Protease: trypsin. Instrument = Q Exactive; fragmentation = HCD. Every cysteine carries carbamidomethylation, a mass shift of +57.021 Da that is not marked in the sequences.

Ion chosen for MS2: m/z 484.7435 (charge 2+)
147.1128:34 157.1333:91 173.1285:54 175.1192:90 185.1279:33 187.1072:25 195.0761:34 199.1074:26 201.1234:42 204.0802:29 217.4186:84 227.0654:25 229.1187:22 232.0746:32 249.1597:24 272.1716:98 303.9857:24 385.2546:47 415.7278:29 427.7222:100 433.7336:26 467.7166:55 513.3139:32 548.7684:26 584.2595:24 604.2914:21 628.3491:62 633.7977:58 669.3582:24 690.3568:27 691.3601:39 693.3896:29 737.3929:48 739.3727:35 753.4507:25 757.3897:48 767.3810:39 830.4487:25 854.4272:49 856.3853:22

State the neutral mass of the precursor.
The m/z less the proton mass (1.00728), all multiplied by 2, is 967.472 Da.

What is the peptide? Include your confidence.
  NPEDQLPR, 0.99

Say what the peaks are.
175.12	y1
195.08	b2-NH3
272.17	y2
385.25	y3
427.72	y7 2+
513.31	y4
628.35	y5
739.37	y6-H2O
757.39	y6
854.43	y7

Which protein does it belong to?
Raftlin, lipid raft linker 1 (RFTN1, A0AAA9T9U8), residues 531 to 538.

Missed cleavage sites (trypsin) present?
Zero missed sites.

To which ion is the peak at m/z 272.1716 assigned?
For m/z 272.1716, the assignment is y2: the last 2 residues (PR), charge 1+.